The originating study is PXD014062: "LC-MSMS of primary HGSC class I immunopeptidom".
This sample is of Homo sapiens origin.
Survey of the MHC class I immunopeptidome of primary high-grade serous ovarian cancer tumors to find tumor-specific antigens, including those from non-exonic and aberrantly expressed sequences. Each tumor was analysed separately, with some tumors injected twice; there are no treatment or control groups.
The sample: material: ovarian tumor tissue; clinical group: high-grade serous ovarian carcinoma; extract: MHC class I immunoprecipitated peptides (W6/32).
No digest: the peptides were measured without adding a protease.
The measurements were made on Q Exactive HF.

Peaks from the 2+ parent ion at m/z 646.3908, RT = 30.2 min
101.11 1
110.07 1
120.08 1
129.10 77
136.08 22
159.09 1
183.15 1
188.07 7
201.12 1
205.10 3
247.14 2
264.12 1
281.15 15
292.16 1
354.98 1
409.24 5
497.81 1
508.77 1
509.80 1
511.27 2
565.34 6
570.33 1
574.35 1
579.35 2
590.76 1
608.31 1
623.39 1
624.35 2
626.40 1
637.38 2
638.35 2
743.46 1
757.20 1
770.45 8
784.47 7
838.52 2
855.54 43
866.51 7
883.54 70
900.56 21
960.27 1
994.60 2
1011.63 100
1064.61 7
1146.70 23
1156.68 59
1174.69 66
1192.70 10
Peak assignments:
* 281.15 = y2
* 409.24 = y3
* 579.35 = y5
* 1064.61 = y9
* 626.40 = b5
* 770.45 = b7
* 883.54 = b8
* 1011.63 = b9
* 1174.69 = b10
* 866.51 = b8-NH3
* 994.60 = b9-NH3
* 497.81 = b9-NH3++
* 1156.68 = b10-H2O
* 101.11 = a1
* 855.54 = a8
* 1146.70 = a10
* 637.38 = precursor-H2O++
* 292.16 = int. KY
* 136.08 = immonium Y
Best candidate: KVLRESGLKYV
Confidence in the match: 0.99
Calculated monoisotopic mass: 1290.7660 Da
Mass error: +0.8 ppm
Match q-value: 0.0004
Taxon: Homo sapiens
Neutral mass: 1290.767 Da
Order not shown by the fragments: K1-V2, L3-E5